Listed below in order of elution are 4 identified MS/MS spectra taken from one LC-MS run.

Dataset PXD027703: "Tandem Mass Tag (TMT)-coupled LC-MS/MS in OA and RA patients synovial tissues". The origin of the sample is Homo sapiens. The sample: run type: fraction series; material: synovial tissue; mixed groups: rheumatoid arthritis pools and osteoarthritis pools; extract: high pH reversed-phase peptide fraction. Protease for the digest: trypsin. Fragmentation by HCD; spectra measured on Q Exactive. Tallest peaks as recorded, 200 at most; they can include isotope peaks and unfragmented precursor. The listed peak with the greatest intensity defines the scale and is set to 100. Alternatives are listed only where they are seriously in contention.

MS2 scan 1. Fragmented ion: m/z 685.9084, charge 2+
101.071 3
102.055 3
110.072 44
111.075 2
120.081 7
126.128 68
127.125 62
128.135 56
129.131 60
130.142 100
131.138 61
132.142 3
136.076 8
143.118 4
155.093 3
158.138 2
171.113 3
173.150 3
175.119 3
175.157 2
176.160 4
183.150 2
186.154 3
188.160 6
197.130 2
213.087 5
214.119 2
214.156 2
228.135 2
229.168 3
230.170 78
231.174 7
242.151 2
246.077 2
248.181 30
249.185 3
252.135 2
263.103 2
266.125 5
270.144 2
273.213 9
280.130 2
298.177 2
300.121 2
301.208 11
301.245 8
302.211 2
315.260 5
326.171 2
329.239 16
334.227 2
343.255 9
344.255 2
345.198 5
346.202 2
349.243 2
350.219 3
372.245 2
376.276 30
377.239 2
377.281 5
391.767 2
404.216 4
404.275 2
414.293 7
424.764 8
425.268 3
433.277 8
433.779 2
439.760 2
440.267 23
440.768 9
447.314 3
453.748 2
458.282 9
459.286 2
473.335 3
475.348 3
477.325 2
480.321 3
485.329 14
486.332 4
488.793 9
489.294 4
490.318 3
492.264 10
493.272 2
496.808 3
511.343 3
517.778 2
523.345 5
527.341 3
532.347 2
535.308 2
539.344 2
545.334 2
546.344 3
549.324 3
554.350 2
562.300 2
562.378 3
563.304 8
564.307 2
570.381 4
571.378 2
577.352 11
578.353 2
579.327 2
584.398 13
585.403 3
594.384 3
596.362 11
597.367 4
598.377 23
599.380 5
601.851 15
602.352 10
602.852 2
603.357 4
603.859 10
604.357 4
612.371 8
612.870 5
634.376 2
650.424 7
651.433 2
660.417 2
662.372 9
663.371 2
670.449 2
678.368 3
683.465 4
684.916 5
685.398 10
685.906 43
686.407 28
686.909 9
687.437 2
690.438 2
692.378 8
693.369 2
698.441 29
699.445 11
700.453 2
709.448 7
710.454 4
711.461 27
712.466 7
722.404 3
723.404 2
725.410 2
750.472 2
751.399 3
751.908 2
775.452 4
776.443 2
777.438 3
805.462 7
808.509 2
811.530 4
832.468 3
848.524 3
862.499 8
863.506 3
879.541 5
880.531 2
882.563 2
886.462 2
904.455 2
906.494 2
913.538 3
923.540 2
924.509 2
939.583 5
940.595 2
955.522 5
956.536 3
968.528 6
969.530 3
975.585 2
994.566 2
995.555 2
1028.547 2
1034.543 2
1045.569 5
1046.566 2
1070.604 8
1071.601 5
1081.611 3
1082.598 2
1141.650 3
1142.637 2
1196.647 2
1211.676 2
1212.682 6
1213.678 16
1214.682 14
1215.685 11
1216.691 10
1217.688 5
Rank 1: (+229.16)-FDAVIGYK(+229.16)
Reliability: high, 99%
PTMs: a TMT 6/10/11-plex tag on the N-terminus and a TMT 6/10/11-plex tag on K8
Matched intensity: 47%
Protein match: Estradiol 17-beta-dehydrogenase 11 (HSD17B11, Q8NBQ5)
Residues whose order the peaks leave open: none
Peak labels: reporter (130.142), whole tag (230.170), reporter (126.128), reporter (127.125), reporter (131.138), reporter (129.131), reporter (128.135), p++ (685.906), y1 (376.276), p++ isotope (686.407), y3 (596.362), b2 (492.264), p++ 2nd isotope (686.909), y7-H2O++ (488.793), b4 (662.372), b3 (563.304), Imm-Y (136.076), Imm-F (120.081), whole tag isotope (231.174), y4 (709.448), y6 (879.541), y1 isotope (377.281), y7-H2O++ isotope (489.294), y3 isotope (597.367), b5 (775.452), y4 isotope (710.454), b6 (832.468), reporter isotope (132.142), b7 (995.555), b1 (377.239), y3-H2O (578.353), b4 isotope (663.371), y2 (539.344), a4 (634.376), y3-NH3 (579.327), a1 (349.243), y7 (994.566), b3 isotope (564.307), a3 (535.308), y5 (808.509)

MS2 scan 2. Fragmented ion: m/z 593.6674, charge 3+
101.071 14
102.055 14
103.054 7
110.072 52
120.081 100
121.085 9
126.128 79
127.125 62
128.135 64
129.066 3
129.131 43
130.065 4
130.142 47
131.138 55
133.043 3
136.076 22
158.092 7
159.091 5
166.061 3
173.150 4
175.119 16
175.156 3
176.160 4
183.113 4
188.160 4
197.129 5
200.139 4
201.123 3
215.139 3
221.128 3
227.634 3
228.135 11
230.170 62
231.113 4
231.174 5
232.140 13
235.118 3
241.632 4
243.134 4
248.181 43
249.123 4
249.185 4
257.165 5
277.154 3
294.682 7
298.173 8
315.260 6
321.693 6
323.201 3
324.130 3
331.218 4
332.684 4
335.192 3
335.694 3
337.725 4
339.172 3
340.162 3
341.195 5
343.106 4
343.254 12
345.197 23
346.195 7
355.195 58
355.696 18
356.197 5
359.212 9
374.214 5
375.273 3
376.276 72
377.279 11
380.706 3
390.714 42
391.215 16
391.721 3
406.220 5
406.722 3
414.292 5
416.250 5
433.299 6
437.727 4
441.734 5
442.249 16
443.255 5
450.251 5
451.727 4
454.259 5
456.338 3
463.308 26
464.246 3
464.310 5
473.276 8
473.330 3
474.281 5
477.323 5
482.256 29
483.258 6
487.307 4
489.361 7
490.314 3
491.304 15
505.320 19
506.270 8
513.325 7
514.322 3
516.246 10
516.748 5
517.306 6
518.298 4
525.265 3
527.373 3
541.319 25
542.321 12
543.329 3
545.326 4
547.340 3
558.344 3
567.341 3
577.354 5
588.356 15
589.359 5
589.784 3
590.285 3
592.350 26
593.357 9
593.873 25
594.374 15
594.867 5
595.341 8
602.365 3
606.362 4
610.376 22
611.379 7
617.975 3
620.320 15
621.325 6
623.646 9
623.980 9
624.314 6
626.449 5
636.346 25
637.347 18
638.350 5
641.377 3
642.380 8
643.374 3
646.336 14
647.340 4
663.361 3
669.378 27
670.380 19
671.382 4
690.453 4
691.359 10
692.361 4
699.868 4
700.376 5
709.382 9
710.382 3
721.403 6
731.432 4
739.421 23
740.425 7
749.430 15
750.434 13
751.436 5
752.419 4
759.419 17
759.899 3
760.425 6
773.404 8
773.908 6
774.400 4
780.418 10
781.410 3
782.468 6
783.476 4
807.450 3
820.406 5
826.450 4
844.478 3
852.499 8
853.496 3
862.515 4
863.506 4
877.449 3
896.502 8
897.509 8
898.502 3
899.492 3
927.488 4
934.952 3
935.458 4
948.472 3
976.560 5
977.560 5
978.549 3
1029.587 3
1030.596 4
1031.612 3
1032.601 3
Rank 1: (+229.16)-DHLNAFLEFSK(+229.16)
Reliability: high, 99%
PTMs: a TMT 6/10/11-plex tag on the N-terminus and a TMT 6/10/11-plex tag on K11
Matched intensity: 51%
Protein match: Nesprin-1 (SYNE1, Q8NF91)
Residues whose order the peaks leave open: none
Peak labels: Imm-F (120.081), reporter (126.128), y1 (376.276), reporter (128.135), reporter (127.125), whole tag (230.170), b4++ (355.195), reporter (131.138), Imm-H (110.072), reporter (130.142), reporter (129.131), b5++ (390.714), b2 (482.256), y2 (463.308), b1 (345.197), y4 (739.421), y3 (610.376), b4++ isotope (355.696), b5++ isotope (391.215), Imm-E (102.055), y1 isotope (377.279), internal-LN (228.135), b5 (780.418), Imm-F isotope (121.085), b4 (709.382), y5 (852.499), b3++ (298.173), b3 (595.341), y4 isotope (740.425), y3 isotope (611.379), b2 isotope (483.258), y4-H2O (721.403), a2 (454.259), y2 isotope (464.310), whole tag isotope (231.174), b4++ 2nd isotope (356.197), internal-LE (243.134), b2++ (241.632), b6 (927.488), internal-LN-CO (200.139), a6 (899.492), y5 isotope (853.496), b4 isotope (710.382), b6++ (464.246), b5++ 2nd isotope (391.721), a3 (567.341), internal-LE-CO (215.139)

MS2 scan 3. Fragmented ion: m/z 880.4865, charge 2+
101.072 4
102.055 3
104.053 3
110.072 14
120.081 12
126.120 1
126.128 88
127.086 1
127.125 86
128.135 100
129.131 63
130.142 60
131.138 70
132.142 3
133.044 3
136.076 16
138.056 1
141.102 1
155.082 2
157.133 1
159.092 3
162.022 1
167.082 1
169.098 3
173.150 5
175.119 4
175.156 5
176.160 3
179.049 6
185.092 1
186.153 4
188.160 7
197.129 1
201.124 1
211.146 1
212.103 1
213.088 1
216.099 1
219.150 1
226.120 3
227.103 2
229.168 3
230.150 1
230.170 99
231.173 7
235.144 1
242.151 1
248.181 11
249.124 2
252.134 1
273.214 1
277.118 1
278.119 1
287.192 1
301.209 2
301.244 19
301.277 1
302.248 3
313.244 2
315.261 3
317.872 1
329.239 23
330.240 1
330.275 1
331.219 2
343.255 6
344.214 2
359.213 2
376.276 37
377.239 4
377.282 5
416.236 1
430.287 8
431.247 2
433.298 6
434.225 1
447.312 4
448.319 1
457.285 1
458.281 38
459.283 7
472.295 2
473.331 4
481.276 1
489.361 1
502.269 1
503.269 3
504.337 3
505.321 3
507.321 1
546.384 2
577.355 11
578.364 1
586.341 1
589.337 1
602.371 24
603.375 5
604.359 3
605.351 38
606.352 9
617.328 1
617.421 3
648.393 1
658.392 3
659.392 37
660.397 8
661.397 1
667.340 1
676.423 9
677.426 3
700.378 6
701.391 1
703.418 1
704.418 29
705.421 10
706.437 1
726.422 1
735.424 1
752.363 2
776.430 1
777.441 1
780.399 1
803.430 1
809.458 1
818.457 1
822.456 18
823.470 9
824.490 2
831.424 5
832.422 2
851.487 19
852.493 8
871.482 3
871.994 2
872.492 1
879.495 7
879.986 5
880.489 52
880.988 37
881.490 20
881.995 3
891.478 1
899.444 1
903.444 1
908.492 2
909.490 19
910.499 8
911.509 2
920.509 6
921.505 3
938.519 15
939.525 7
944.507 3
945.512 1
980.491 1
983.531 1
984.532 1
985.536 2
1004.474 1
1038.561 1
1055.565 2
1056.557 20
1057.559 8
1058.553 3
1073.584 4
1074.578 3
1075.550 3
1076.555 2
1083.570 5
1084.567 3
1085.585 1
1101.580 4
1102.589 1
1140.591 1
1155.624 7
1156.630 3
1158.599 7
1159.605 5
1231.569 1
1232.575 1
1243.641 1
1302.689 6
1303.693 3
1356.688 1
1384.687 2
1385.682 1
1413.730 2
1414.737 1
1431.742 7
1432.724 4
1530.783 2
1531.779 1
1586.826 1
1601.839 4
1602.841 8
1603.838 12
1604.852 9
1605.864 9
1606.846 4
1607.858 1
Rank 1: (+229.16)-VEFVFSYGPEK(+229.16)
Reliability: high, 99%
PTMs: a TMT 6/10/11-plex tag on the N-terminus and a TMT 6/10/11-plex tag on K11
Matched intensity: 80%
Protein match: Tensin-1 (TNS1, Q9HBL0)
Residues whose order the peaks leave open: none
Peak labels: reporter (128.135), whole tag (230.170), reporter (126.128), reporter (127.125), reporter (131.138), reporter (129.131), reporter (130.142), p++ (880.489), b2 (458.281), b3 (605.351), y4 (659.392), p++ isotope (880.988), y1 (376.276), b4 (704.418), y3 (602.371), b1 (329.239), y7 (1056.557), p++ 2nd isotope (881.490), y6 (909.490), a1 (301.244), b5 (851.487), y5 (822.456), Imm-Y (136.076), b6 (938.519), Imm-F (120.081), a3 (577.355), b4 isotope (705.421), b3 isotope (606.352), a4 (676.423), y6 isotope (910.499), y7 isotope (1057.559), y4 isotope (660.397), a2 (430.287), b5 isotope (852.493), y10 (1431.742), whole tag isotope (231.173), b8 (1158.599), b2 isotope (459.283), y8 (1155.624), b6 isotope (939.525), b6-H2O (920.509), y9 (1302.689), b8 isotope (1159.605), b7-H2O (1083.570), y3 isotope (603.375), y1 isotope (377.282), b7 (1101.580), a7 (1073.584), p-H2O++ (871.482), reporter isotope (132.142), b6-H2O isotope (921.505), y8 isotope (1156.630), p++ 3rd isotope (881.995), y7 2nd isotope (1058.553), y9 isotope (1303.693), y2 (505.321), a1 isotope (302.248), b7-H2O isotope (1084.567), Imm-E (102.055), a4 isotope (677.426), internal-GP (155.082), b10 (1384.687), y10-H2O (1413.730), y6 2nd isotope (911.509), internal-EF-CO (249.124), internal-PE (227.103), b1 isotope (330.240), y4 2nd isotope (661.397), internal-EF (277.118), b10 isotope (1385.682), a3 isotope (578.364), y10-H2O isotope (1414.737), y6-H2O (891.478), internal-GP-CO (127.086), reporter (126.120), b7 isotope (1102.589), b8-H2O (1140.591)

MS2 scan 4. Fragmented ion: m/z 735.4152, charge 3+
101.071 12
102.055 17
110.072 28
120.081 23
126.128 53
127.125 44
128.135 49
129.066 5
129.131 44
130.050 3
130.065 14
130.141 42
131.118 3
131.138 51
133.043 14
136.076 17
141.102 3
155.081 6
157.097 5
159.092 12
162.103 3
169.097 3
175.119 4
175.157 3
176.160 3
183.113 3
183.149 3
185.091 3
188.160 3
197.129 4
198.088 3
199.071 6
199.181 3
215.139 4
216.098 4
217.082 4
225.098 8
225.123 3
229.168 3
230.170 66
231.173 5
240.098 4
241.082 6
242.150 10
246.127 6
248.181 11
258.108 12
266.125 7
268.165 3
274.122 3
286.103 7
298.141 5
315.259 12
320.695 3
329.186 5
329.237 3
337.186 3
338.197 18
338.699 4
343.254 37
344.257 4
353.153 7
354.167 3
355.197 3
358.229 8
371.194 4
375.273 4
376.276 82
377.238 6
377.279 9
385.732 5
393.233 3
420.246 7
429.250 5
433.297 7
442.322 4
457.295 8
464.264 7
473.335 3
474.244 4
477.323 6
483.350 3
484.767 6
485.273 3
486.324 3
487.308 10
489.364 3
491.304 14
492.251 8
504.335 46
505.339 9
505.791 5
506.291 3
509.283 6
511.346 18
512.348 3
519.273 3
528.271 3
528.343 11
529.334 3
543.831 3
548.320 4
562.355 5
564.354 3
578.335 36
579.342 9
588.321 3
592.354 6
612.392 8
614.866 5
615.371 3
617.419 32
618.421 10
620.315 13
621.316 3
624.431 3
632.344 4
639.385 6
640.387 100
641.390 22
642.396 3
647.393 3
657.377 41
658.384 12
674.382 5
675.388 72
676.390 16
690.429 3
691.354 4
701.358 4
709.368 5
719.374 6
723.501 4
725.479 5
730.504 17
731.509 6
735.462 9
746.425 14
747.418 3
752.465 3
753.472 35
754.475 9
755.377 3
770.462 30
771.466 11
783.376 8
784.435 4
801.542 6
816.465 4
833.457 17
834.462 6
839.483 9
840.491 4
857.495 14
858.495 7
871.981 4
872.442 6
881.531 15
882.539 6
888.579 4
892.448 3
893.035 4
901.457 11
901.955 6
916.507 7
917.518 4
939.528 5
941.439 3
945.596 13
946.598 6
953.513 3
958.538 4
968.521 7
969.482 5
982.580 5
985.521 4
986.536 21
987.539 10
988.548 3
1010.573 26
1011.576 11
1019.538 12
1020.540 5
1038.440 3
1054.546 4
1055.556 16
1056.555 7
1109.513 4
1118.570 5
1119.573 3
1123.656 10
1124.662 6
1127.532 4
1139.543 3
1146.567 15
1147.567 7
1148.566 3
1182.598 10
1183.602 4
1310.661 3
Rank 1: (+229.16)-QVAELSEC(+57.02)IGSALIQK(+229.16)
Reliability: high, 99%
PTMs: a TMT 6/10/11-plex tag on the N-terminus, carbamidomethylation on C8 and a TMT 6/10/11-plex tag on K16
Matched intensity: 42%
Protein match: Long-chain-fatty-acid--CoA ligase 1 (ACSL1, P33121)
Residues whose order the peaks leave open: A3-E4
Peak labels: y1 (376.276), whole tag (230.170), reporter (126.128), reporter (131.138), reporter (128.135), y2 (504.335), reporter (127.125), reporter (129.131), reporter (130.141), b4 (657.377), y3 (617.419), b5 (770.462), b7 (986.536), y4 (730.504), Imm-E (102.055), b8 (1146.567), b6 (857.495), Imm-C(cam) (133.043), y7 (945.596), b4 isotope (658.384), Imm-Q (101.071), b5 isotope (771.466), y2-NH3 (487.308), b7 isotope (987.539), y3 isotope (618.421), b6-H2O (839.483), y2 isotope (505.339), y1 isotope (377.279), b2 (457.295), b1 (358.229), b8 isotope (1147.567), b7-H2O (968.521), b6 isotope (858.495), y5 (801.542), y7 isotope (946.598), y4 isotope (731.509), whole tag isotope (231.173), y10++ (674.382), a8 (1118.570), y6 (888.579), b6-H2O isotope (840.491), internal-GSA (216.098), a7 (958.538), internal-GSA-H2O (198.088), y2-H2O (486.324), b7 2nd isotope (988.548), a8 isotope (1119.573), b8 2nd isotope (1148.566)